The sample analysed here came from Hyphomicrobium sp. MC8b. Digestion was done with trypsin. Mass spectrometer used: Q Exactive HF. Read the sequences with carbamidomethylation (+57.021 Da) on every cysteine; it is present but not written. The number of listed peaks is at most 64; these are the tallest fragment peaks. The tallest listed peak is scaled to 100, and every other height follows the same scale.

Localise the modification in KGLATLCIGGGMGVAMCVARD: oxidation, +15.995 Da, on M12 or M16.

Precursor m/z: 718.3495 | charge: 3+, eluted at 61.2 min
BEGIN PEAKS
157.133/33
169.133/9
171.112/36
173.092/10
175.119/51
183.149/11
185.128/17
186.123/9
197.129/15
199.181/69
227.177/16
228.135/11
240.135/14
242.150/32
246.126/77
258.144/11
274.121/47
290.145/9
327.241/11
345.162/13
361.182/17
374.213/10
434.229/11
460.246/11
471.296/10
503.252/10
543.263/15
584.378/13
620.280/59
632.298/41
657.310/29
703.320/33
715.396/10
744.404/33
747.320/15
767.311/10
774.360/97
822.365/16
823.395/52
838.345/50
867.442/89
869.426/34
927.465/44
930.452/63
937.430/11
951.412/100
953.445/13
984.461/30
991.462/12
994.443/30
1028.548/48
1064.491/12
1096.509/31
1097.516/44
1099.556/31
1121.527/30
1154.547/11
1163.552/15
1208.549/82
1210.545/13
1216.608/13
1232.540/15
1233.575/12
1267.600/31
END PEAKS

Modification at M16 explains y7+ at 838.345, y9+ at 994.443 and b13+ at 1216.608; modification at M12 does not. The peptide is KGLATLCIGGGMGVAM(+15.99)CVARD; the site is M16.

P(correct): 99%
Fragment ions: 186.123 is b2+ | 290.145 is y2+ | 361.182 is y3+ | 460.246 is y4+ | 471.296 is b5+ | 584.378 is b6+ | 620.280 is y5+ | 703.320 is y6-CH4SO+ | 744.404 is b7+ | 767.311 is y6+ | 838.345 is y7+ | 937.430 is y8+ | 984.461 is y19++ | 994.443 is y9+ | 1028.548 is b11+ | 1216.608 is b13+ | 1232.540 is y13-CH4SO+